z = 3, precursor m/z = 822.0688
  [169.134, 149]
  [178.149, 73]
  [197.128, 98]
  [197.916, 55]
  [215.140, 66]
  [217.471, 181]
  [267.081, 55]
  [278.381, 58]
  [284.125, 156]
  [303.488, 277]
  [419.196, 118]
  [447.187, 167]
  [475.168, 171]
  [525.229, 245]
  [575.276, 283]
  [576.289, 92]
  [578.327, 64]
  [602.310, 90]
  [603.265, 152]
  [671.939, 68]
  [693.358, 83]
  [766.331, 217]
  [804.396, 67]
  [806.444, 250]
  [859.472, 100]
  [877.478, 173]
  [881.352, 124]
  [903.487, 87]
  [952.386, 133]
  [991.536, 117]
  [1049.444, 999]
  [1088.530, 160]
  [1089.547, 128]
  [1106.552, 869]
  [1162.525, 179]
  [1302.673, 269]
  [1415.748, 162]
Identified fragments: int. PV-28 at 169.134, int. PV at 197.128, int. PAD at 284.125, int. PADY at 447.187, y4 at 475.168, y9^2+ at 525.229, b5 at 578.327, b11^2+ at 602.310, y5 at 603.265, b6 at 693.358, y6 at 766.331, b7 at 806.444, b8-18 at 859.472, b8 at 877.478, y7 at 881.352, y8 at 952.386, b9 at 991.536, y9 at 1049.444, b10-18 at 1088.530, b10 at 1106.552, y10 at 1162.525, b12 at 1302.673, b13 at 1415.748
Leading candidate: EVVHIDIANDPVLPADYKPDED, 0.99
Modifications: none | Elemental formula: C109H166N26O39 | Explained intensity: 76% | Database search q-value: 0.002 | From protein: SD01527p (vib, Q8T3L2) | Observed mass: 2463.185 Da | Residues whose order the peaks leave open: E1-I5, P19-D22

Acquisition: Derived from Drosophila melanogaster. Conditions of this sample: material: cultured cells; medium: Schneider's Drosophila medium; time: 48 h. Enzyme: trypsin. Spectra were acquired by HCD fragmentation; the instrument was Q Exactive HF.